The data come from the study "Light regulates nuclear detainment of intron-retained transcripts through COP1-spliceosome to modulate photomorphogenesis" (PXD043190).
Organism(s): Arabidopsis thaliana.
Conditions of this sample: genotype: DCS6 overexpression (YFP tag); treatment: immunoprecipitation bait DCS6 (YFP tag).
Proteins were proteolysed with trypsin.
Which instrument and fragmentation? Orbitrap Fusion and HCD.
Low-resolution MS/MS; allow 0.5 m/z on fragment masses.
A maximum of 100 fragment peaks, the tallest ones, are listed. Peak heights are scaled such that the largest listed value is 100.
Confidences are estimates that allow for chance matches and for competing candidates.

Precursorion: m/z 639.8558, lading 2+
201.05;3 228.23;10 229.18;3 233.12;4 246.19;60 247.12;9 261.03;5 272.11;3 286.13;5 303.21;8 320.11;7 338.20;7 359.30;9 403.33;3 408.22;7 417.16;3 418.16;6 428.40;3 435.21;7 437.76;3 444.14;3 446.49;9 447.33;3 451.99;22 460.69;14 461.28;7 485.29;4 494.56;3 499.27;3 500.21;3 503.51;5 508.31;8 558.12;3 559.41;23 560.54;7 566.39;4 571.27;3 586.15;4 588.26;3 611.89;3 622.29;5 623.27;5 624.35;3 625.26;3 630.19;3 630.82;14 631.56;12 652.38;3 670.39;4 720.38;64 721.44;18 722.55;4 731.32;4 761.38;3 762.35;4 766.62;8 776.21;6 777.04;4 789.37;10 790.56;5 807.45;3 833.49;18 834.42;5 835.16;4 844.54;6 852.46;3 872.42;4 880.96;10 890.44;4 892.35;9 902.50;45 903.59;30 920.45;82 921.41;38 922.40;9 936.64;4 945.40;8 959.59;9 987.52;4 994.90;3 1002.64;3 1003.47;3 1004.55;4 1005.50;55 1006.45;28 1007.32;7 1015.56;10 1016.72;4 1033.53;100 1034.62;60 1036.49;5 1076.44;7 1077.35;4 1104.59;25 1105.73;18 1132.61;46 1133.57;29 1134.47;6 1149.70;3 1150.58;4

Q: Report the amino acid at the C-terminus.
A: K = lysine.

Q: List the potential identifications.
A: YRDLGDLSIVK
Assignment confidence: 99%

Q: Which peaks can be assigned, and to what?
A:
ion	m/z
y(2)-18	228.23
y(2)	246.19
b(2)	320.11
y(3)	359.30
b(3)-18	417.16
b(3)-17	418.16
b(3)	435.21
y(4)	446.49
y(4) isotope	447.33
b(8)^2	460.69
y(5)	559.41
y(5) isotope	560.54
b(5)-17	588.26
parent-18^2	630.82
b(6)	720.38
b(6) isotope	721.44
b(7)	833.49
b(7) isotope	834.42
y(8)	844.54
b(8)-18	902.50
b(8)-18 isotope	903.59
b(8)	920.45
b(8) isotope	921.41
y(9)	959.59
b(9)-18	1015.56
b(9)-18 isotope	1016.72
b(9)	1033.53
b(9) isotope	1034.62
a(10)	1104.59
b(10)	1132.61
b(10) isotope	1133.57

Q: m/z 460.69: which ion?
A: It is b(8)^2 at m/z 460.69: the first 8 residues (YRDLGDLS), charge 2+.

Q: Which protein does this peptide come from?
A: EMB2765 (AXX17_At2g35650, A0A178VV92), residues 1212 to 1222; number of other genes with the same peptide: 4.